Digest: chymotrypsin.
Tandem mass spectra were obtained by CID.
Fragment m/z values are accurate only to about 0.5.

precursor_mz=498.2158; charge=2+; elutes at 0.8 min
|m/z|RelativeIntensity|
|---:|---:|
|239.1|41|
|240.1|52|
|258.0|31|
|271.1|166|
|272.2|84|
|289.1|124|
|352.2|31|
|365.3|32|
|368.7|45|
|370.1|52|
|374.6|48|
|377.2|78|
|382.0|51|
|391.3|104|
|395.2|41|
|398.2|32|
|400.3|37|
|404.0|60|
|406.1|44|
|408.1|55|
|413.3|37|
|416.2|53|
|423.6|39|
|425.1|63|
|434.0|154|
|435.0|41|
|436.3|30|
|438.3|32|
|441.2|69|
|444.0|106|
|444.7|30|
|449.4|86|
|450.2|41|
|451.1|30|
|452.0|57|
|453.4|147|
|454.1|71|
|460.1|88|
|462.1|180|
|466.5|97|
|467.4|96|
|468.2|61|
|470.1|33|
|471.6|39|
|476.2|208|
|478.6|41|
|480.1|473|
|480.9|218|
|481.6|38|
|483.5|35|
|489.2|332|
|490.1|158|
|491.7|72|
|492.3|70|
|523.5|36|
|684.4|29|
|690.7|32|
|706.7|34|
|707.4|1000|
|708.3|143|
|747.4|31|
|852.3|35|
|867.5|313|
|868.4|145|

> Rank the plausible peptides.
1) KC[Carbamidomethyl]PSGC[Carbamidomethyl]RM, firm, 99%

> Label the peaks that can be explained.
{"b2-H2O": 271.1, "b2": 289.1, "y3-NH3": 449.4, "parent-H2O^2+": 489.2, "y6": 707.4, "y6 isotope": 708.3, "y7": 867.5, "y7 isotope": 868.4}

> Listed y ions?
y6 and y7.

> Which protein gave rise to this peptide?
Fibrinogen alpha chain (FGA, P02671), residues 63 to 70.

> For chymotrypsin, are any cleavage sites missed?
No missed sites.

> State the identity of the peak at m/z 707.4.
What appears at m/z 707.4 is y6, namely the last 6 residues (PSGCRM), charge 1+.